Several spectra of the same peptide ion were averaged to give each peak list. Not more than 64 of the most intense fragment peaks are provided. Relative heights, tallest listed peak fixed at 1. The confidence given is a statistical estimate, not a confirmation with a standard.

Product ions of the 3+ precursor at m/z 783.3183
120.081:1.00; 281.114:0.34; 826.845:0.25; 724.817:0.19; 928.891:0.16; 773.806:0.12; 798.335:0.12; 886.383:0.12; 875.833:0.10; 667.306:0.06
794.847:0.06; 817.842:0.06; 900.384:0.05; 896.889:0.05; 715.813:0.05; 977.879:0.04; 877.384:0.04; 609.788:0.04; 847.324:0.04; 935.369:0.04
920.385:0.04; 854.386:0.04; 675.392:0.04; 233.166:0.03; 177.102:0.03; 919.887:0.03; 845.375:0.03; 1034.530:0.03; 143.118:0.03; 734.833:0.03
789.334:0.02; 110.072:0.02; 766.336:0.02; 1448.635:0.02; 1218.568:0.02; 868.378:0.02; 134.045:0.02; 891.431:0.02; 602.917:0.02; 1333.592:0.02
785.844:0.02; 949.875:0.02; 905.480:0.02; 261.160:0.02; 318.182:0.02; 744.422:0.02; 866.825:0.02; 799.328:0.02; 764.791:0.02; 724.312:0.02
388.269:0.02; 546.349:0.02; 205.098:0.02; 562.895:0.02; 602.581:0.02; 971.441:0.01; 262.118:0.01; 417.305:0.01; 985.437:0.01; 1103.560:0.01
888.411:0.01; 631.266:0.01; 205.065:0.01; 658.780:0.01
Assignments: 120.081 [immonium F]; 134.045 [y1]; 177.102 [int. GF-CO]; 205.065 [int. M[+15.9949]G]; 205.098 [int. GF]; 233.166 [int. LF-CO]; 261.160 [int. LF]; 262.118 [int. GFG]; 281.114 [y2]; 318.182 [int. FGL]; 417.305 [b1]; 546.349 [b2]; 609.788 [b8-H3PO4^2+]; 658.780 [b8^2+]; 667.306 [b9-H3PO4^2+]; 675.392 [b3]; 724.817 [b10-H3PO4^2+]; 773.806 [b10^2+]; 798.335 [b11-H3PO4^2+]; 826.845 [b12-H3PO4^2+]; 847.324 [b11^2+]; 866.825 [b12-H2O^2+]; 875.833 [b12^2+]; 900.384 [b13-H3PO4^2+]; 928.891 [b14-H3PO4^2+]; 977.879 [b14^2+]; 985.437 [b15-H3PO4^2+]; 1218.568 [b8-H3PO4]; 1333.592 [b9-H3PO4]; 1448.635 [b10-H3PO4]
Plausible peptides:
1. [+144.1021]-K[+144.1021]EESEES[+79.9663]EDDM[+15.9949]GFGLFD	0.50
2. [+144.1021]-K[+144.1021]EES[+79.9663]EESEDDM[+15.9949]GFGLFD	0.50
Protein's organism: Mus musculus

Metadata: The biological source of the sample is Mus musculus. Fragmentation was done with HCD.